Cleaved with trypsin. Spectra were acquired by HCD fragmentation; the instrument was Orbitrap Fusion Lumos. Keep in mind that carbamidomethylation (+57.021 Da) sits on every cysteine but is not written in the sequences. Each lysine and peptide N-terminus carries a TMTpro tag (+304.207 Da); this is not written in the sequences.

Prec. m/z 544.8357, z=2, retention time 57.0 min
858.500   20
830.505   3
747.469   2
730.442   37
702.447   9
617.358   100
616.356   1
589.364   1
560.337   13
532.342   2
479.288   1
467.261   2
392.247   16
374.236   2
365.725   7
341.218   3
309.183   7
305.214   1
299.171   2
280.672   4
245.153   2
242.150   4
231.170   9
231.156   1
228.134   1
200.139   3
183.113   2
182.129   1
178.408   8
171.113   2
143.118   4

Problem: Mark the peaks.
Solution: 143.118 [int. GL-28], 171.113 [int. GL], 200.139 [int. QV-28], 228.134 [int. QV], 231.170 [y2], 242.150 [int. LQ], 299.171 [int. GLQ], 305.214 [cleaved tag], 341.218 [y3-18], 392.247 [b1], 467.261 [int. PAGLQ], 532.342 [a3], 560.337 [b3], 589.364 [a4], 617.358 [b4], 702.447 [a5], 730.442 [b5], 830.505 [a6], 858.500 [b6]

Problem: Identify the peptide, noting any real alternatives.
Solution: SPAGLQVL
Probability: 0.99
Runners-up: none

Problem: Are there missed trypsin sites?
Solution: No, none.

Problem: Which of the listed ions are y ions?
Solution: y2.